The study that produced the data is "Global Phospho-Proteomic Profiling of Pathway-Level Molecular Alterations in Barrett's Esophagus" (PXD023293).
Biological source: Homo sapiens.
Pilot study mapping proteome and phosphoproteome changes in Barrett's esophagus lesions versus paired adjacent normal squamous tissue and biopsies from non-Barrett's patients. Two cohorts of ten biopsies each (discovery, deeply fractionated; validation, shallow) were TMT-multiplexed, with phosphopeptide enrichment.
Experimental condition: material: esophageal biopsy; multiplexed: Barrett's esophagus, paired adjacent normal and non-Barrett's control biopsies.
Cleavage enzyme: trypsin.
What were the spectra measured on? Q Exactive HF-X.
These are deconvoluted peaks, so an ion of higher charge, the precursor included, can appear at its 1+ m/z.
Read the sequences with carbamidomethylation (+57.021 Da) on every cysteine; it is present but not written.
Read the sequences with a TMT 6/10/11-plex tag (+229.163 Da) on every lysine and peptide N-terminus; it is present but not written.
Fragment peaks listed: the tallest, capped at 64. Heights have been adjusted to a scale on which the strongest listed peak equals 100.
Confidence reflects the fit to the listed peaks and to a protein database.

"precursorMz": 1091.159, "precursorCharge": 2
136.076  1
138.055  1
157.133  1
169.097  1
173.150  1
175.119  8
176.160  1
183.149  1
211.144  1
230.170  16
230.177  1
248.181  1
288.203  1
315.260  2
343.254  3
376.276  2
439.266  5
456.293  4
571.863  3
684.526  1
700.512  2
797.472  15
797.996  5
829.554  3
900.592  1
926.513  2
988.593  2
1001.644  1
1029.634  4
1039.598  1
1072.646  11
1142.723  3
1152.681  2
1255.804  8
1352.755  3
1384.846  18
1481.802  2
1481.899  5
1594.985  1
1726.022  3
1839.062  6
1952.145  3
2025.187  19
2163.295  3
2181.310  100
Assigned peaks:
parent: 2181.31
b8: 1384.85
tag ion: 230.17
y7: 797.47
b7: 1255.80
y1: 175.12
y14: 1839.06
b9: 1481.90
b10^2+: 798.00
y4-17: 439.27
y4: 456.29
b5: 1029.63
y12: 1352.76
b1: 343.25
b6: 1142.72
b3: 829.55
b11: 1726.02
y10: 1152.68
b2: 700.51
a1: 315.26
y8: 926.51
y13: 1481.80
b10: 1594.99
y9: 1039.60
a5: 1001.64
b4: 900.59
y2: 288.20
Peptide matches:
1. LKEAELLEPLMPAIR, probability 0.99
Elemental formula: C94[13C]8H175N21[15N]2O26S
Share of listed intensity explained: 80%
Bonds covered: 13 of 14
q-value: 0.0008
Protein match: Coatomer subunit beta (COPB1, P53618)
Order not fixed by the main ion series: P12-A13